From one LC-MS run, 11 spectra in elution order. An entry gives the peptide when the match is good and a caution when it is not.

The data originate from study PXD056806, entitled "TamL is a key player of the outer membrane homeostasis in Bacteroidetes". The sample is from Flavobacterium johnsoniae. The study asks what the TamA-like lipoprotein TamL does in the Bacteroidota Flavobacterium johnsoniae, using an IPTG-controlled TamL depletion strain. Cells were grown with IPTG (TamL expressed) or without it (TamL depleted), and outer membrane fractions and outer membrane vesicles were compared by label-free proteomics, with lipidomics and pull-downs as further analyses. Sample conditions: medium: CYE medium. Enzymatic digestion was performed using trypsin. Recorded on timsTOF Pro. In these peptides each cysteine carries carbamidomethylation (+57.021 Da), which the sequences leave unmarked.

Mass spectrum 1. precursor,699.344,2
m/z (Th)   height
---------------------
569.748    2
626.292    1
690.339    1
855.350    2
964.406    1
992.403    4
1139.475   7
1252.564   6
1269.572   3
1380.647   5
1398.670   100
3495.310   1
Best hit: QAEEE(-h2o)REHFLK (5%) or QAEEERE(-h2o)HFLK (5%) or QAE(-h2o)EEREHFLK (5%) or QAEE(-h2o)EREHFLK (5%) or something unlisted (80%)
What each peak is (top candidate):
- 569.748: b9^2
- 626.292: b10^2
- 690.339: prec-H2O^2

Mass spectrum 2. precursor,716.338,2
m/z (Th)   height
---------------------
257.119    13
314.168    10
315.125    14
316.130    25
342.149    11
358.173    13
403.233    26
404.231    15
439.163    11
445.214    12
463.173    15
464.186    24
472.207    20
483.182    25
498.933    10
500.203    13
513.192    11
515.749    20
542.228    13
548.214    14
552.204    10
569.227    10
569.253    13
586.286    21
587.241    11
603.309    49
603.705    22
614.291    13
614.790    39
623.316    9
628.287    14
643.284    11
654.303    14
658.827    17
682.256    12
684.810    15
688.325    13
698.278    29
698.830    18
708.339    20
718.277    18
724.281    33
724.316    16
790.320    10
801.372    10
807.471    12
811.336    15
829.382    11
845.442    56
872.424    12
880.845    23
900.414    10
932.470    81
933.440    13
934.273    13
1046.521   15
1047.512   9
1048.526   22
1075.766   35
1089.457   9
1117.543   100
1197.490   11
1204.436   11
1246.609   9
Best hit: N(deam)AQANSEIAENAAK (85%) or NAQ(deam)ANSEIAENAAK (10%)
Matched intensity: 46%; Backbone bonds with an ion: 9 of 13; Residues whose order the peaks leave open: E7-I8, N11-K14
What each peak is (top candidate):
- 315.125: b3
- 403.233: y4
- 483.182: b5-NH3
- 500.203: b5
- 569.227: b6-H2O
- 586.286: y6-NH3
- 587.241: b6
- 603.309: y6
- 614.291: y12-H2O^2
- 614.790: y12-NH3^2
- 623.316: y12^2
- 658.827: y13^2
- 698.278: b7-H2O
- 801.372: a8
- 829.382: b8
- 845.442: y8
- 900.414: b9
- 932.470: y9
- 1046.521: y10
- 1117.543: y11
- 1197.490: b12-NH3

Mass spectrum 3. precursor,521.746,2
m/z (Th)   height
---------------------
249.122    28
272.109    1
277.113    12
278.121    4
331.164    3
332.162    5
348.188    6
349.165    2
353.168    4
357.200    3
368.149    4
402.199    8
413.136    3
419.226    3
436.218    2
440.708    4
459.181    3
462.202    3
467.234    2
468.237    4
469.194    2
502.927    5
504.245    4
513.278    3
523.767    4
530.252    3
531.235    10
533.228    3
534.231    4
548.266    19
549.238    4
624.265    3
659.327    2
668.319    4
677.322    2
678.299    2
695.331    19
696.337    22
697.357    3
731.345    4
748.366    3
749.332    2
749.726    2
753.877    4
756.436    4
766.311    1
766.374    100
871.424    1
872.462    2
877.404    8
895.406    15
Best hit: FEAFEANSK (99%)
Matched intensity: 67%; Backbone bonds with an ion: 6 of 8; Residues whose order the peaks leave open: N7-K9
What each peak is:
- 249.122: a2
- 277.113: b2
- 331.164: y3-NH3
- 348.188: y3
- 402.199: y4-NH3
- 419.226: y4
- 530.252: y5-H2O
- 531.235: y5-NH3
- 548.266: y5
- 624.265: b5
- 677.322: y6-H2O
- 678.299: y6-NH3
- 695.331: y6
- 748.366: y7-H2O
- 749.332: y7-NH3
- 766.374: y7
- 877.404: y8-H2O
- 895.406: y8

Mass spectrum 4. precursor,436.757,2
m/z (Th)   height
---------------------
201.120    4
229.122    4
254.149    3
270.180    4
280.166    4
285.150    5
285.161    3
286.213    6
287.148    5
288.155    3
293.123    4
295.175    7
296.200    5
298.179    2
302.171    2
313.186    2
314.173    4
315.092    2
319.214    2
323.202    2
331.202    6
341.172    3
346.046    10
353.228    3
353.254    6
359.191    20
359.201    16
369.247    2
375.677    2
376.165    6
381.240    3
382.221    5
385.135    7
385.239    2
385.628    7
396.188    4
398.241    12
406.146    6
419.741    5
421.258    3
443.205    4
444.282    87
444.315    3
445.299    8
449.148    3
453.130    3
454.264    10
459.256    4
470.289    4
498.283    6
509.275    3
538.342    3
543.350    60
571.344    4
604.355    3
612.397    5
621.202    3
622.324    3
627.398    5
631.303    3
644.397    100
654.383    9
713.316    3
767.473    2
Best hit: DLTVLTT(-h2o)K (75%) or DLTVLT(-h2o)TK (10%)
What each peak is (top candidate):
- 280.166: int. LTT(-h2o)-H2O
- 298.179: int. LTT(-h2o)
- 302.171: a3
- 313.186: y3-H2O
- 314.173: y3-NH3
- 331.202: y3
- 444.282: y4
- 543.350: y5
- 644.397: y6

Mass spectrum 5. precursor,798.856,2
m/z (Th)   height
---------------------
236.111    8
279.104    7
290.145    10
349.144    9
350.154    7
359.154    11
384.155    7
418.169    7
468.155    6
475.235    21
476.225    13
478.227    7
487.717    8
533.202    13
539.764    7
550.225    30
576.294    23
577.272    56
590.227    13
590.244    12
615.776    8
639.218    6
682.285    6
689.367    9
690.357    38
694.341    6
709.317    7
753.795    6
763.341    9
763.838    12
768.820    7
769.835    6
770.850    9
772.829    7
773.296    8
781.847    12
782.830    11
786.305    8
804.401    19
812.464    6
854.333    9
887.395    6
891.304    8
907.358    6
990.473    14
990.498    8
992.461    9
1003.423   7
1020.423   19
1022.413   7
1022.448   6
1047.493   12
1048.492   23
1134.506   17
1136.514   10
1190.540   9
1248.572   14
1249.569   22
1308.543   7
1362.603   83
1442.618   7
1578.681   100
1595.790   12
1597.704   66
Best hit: AYNNSGGENITWN(deam)R (98%)
Matched intensity: 44%; Backbone bonds with an ion: 11 of 13; Residues whose order the peaks leave open: G7-E8, N13-R14
What each peak is:
- 290.145: y2
- 349.144: b3
- 476.225: y3
- 533.202: b5-NH3
- 550.225: b5
- 577.272: y4
- 590.227: b6-NH3
- 615.776: y11-H2O^2
- 690.357: y5
- 763.341: y13^2
- 763.838: y13^2 isotope
- 804.401: y6
- 907.358: b9
- 990.473: y8
- 1003.423: b10-NH3
- 1020.423: b10
- 1047.493: y9
- 1134.506: y10
- 1248.572: y11
- 1249.569: y11 isotope
- 1362.603: y12

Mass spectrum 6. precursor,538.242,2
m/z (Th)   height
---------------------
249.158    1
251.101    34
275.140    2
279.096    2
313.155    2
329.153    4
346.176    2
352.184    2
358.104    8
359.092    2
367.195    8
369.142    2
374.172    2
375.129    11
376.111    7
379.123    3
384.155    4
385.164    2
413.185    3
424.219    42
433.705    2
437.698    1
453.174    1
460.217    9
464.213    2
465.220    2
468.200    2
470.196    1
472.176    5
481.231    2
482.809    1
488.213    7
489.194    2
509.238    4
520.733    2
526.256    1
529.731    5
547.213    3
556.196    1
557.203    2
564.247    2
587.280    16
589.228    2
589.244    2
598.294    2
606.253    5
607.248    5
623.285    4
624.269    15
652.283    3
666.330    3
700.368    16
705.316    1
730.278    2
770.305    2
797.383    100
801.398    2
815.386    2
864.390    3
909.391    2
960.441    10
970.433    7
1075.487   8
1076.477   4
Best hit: N(-nh3)YDLYGGYK (75%) or something unlisted (25%)
What each peak is:
- 251.101: int. YD-CO
- 279.096: int. YD
- 358.104: b3-H2O
- 359.092: b3-NH3
- 367.195: y3
- 376.111: b3
- 424.219: y4
- 472.176: b4-NH3
- 489.194: b4
- 529.731: prec-NH3^2
- 587.280: y5
- 700.368: y6
- 797.383: y7-H2O
- 815.386: y7
- 960.441: y8-H2O

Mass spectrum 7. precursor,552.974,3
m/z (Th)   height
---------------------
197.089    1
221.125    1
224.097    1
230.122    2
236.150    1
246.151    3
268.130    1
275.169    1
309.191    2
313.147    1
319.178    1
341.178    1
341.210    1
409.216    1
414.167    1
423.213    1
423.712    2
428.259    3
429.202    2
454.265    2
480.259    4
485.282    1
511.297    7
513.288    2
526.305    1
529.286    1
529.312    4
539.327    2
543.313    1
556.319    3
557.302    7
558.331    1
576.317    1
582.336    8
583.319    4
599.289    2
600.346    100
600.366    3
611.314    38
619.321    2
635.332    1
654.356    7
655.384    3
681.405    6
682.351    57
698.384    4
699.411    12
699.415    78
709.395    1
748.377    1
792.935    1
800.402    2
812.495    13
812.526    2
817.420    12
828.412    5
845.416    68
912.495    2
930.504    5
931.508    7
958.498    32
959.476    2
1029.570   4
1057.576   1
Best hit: RPELDAYLVATS(-h2o)IAR (60%) or RPELDAYLVAT(-h2o)SIAR (25%) or something unlisted (15%)
What each peak is (top candidate):
- 236.150: b2-H2O
- 341.210: y7-H2O^2
- 423.213: b7^2
- 428.259: y4
- 511.297: y5-H2O
- 529.286: b9^2
- 529.312: y5
- 582.336: y6-H2O
- 583.319: y6-NH3
- 600.346: y6
- 611.314: b5
- 654.356: a6
- 681.405: y7-H2O
- 682.351: b6
- 699.415: y7
- 812.495: y8
- 817.420: a7
- 845.416: b7
- 930.504: a8
- 958.498: b8
- 1029.570: y10-NH3
- 1057.576: b9

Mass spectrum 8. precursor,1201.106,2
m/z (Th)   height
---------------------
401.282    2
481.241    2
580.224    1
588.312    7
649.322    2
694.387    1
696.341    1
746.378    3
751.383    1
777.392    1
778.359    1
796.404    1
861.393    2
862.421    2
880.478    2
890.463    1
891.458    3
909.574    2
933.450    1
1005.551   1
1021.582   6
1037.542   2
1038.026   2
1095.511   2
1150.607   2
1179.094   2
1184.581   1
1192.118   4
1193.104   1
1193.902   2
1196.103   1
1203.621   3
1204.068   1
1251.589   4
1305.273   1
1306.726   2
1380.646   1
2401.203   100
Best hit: N(-nh3)TLVNGGGVILEGVYADGTPNTTR (20%) or NTLVN(-nh3)GGGVILEGVYADGTPNTTR (20%) or something unlisted (60%)
What each peak is (top candidate):
- 588.312: y5
- 696.341: b8
- 746.378: y7
- 777.392: b9-H2O
- 778.359: b9-NH3
- 861.393: y8
- 890.463: b10-H2O
- 891.458: b10-NH3
- 1021.582: b11
- 1095.511: y10
- 1150.607: b12
- 1192.118: prec-H2O^2
- 1251.589: y12
- 1380.646: y13
- 2401.203: prec

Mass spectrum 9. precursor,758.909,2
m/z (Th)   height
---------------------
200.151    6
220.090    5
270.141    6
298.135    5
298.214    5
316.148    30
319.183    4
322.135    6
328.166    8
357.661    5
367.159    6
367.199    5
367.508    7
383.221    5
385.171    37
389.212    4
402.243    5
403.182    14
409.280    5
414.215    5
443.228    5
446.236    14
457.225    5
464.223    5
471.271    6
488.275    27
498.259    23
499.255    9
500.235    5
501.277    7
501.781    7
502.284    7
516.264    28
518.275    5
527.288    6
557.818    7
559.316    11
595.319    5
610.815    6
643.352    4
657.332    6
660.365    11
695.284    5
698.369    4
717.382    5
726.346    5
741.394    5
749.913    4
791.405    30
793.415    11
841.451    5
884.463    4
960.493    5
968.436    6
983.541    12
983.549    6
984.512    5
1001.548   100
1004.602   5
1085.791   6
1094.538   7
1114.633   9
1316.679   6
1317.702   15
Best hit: SLSDLPIMTLGANGK (98%)
Matched intensity: 60%; Backbone bonds with an ion: 8 of 14; Residues whose order the peaks leave open: S1-L2, S3-D4, P6-I7, A12-K15
What each peak is:
- 270.141: b3-H2O
- 316.148: int. LSD
- 385.171: b4-H2O
- 389.212: y4
- 403.182: b4
- 443.228: int. PIMT
- 446.236: y5
- 498.259: b5-H2O
- 501.277: y10^2
- 501.781: y10^2 isotope
- 502.284: y10^2 2nd isotope
- 516.264: b5
- 557.818: y11^2
- 559.316: y6
- 595.319: b6-H2O
- 643.352: y7-NH3
- 660.365: y7
- 749.913: prec-H2O^2
- 791.405: y8
- 983.541: y10-H2O
- 984.512: y10-NH3
- 1001.548: y10
- 1114.633: y11
- 1316.679: y13

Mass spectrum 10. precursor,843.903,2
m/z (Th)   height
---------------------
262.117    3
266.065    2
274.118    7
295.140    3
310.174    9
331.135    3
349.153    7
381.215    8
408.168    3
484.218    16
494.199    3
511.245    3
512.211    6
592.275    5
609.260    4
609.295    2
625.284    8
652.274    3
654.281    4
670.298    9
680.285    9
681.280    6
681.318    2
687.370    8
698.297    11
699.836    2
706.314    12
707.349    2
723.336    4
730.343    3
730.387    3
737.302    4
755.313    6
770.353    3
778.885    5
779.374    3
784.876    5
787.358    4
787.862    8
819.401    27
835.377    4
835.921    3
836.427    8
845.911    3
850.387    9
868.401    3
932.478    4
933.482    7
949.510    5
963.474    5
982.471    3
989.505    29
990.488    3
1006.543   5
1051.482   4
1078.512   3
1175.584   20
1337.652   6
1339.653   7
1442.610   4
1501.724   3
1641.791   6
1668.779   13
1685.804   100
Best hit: unknown

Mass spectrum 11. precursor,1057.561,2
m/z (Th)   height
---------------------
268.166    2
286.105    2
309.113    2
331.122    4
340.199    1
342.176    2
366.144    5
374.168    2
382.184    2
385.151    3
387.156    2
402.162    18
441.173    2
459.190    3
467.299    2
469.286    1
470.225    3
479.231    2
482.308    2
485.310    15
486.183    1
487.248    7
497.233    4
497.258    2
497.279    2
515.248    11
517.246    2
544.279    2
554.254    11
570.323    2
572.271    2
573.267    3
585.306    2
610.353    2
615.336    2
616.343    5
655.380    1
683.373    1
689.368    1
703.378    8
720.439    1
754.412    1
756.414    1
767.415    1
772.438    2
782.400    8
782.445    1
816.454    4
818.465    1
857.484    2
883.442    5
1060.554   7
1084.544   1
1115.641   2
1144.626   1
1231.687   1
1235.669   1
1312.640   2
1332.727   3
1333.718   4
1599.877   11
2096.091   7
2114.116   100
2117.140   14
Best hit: SGEGAIGPITSNLTLSMPIQK (99%)
Matched intensity: 69%; Backbone bonds with an ion: 12 of 20; Residues whose order the peaks leave open: S1-G4, P8-I9, L13-T14, P18-K21
What each peak is:
- 268.166: int. IGP
- 331.122: b4
- 374.168: a5
- 402.162: b5
- 467.299: y4-H2O
- 485.310: y4
- 487.248: a6
- 497.233: b6-H2O
- 515.248: b6
- 554.254: b7-H2O
- 572.271: b7
- 616.343: y5
- 703.378: y6
- 754.412: a9
- 782.400: b9
- 816.454: y7
- 883.442: b10
- 1084.544: b12
- 1144.626: y10
- 1231.687: y11
- 1332.727: y12
- 1599.877: y15
- 2114.116: prec